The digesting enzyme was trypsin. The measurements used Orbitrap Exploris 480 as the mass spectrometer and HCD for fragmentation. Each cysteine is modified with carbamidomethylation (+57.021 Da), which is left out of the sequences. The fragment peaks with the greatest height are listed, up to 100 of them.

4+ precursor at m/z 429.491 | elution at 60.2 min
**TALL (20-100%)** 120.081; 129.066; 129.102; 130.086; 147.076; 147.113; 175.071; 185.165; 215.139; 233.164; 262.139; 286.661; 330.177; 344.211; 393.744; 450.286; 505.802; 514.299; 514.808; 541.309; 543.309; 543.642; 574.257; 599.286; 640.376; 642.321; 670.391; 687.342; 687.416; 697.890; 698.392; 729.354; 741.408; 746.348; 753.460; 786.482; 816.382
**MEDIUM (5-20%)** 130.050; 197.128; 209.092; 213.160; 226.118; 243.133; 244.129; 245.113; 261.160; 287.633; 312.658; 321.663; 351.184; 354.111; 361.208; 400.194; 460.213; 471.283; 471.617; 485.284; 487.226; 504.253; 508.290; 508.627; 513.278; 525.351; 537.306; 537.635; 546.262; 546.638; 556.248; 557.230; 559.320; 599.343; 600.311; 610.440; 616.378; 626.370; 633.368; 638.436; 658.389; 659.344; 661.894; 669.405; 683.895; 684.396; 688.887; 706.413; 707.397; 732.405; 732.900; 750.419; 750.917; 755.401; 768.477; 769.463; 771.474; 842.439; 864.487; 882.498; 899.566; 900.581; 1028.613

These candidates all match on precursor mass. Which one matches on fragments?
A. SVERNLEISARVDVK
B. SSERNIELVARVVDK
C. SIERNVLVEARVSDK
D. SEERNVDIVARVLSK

Option B, SSERNIELVARVVDK. b and y ions matched in the spectrum: 6 for A, 21 for B, 6 for C and 3 for D.

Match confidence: 0.99
Ion assignments: 147.113 y1+ +K | 262.139 y2+ +D | 361.208 y3+ +V | 616.378 y5+ +RV | 687.416 y6+ +A | 344.211 y6++ | 786.482 y7+ +V | 393.744 y7++ | 899.566 y8+ +L | 450.286 y8++ | 1028.613 y9+ +E | 514.808 y9++ | 471.283 y12+++ +RNI | 514.299 y13+++ +E | 543.309 y14+++ +S | 175.071 b2+ +SS | 460.213 b4+ +ER | 574.257 b5+ +N | 287.633 b5++ | 687.342 b6+ +I | 816.382 b7+ +E | 129.102 y1-H2O+ | 130.086 y1-NH3+ | 244.129 y2-H2O+ | 245.113 y2-NH3+ | 669.405 y6-H2O+ | 670.391 y6-NH3+ | 768.477 y7-H2O+ | 769.463 y7-NH3+ | 505.802 y9-H2O++ | 556.248 b5-H2O+ | 557.230 b5-NH3+ | 147.076 a2+ | 546.262 a5+ | 659.344 a6+ | 185.165 internal LV-CO | 213.160 internal LV | 215.139 internal IE-CO | 243.133 internal IE | 400.194 internal ERN | 487.226 internal SERN | 513.278 internal ERNI | 471.617 y12+++ iso1 | 543.642 y14+++ iso1